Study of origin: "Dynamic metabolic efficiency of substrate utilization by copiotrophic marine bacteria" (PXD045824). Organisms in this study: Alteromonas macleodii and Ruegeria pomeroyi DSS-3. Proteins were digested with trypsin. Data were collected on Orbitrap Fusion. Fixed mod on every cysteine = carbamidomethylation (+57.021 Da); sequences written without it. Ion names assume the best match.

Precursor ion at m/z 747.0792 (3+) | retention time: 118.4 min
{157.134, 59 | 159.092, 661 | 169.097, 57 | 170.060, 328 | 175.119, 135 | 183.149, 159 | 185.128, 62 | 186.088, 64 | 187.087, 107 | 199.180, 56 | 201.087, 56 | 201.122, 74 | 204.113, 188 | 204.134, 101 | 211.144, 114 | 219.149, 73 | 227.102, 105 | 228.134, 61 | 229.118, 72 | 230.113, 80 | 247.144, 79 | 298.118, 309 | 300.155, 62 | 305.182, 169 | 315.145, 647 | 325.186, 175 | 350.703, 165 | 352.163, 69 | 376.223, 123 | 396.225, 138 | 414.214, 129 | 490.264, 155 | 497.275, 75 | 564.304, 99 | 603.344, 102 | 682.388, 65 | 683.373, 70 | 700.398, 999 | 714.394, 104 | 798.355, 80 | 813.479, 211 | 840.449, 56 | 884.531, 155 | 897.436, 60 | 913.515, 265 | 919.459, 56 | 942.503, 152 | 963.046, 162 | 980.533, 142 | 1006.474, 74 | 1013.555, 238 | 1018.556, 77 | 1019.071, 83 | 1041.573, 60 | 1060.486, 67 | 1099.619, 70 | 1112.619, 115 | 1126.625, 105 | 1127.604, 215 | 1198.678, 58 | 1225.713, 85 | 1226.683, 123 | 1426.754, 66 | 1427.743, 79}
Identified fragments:
- 700.398: y7+
- 159.092: Imm-W
- 315.145: b2+
- 298.118: b2-NH3+
- 913.515: y17++
- 1013.555: y10+
- 1127.604: b9+
- 813.479: y8+
- 325.186: QVP internal
- 305.182: y3+
- 350.703: y7++
- 963.046: y18++
- 183.149: LP-CO internal
- 490.264: y5+
- 884.531: y9+
- 980.533: b8+
- 396.225: PLNA internal
- 414.214: b3+
- 376.223: y4+
- 1226.683: b10+
- 1112.619: y11+
- 211.144: LP internal
- 714.394: PDRVVF internal
- 603.344: y6+
- 204.134: y2+
- 564.304: b9++
- 230.113: ATG internal
- 247.144: VF internal
- 1018.556: b18++
- 497.275: PLNAT internal
- 201.122: VE-CO internal
- 219.149: VF-CO internal
- 229.118: VE internal
- 683.373: y7-NH3+
- 1426.754: b12+
- 682.388: y7-H2O+
- 186.088: NA internal
- 185.128: AL internal
- 300.155: VEA internal
- 228.134: QV internal
- 157.134: AL-CO internal
- 1198.678: a10+
- 201.087: EA internal
What it could be:
1) WQVPDRVVFVEALPLNATGK (0.99)
Intensity explained: 77%; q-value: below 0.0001; Residues whose order the peaks leave open: W1-Q2, P4-V8, G19-K20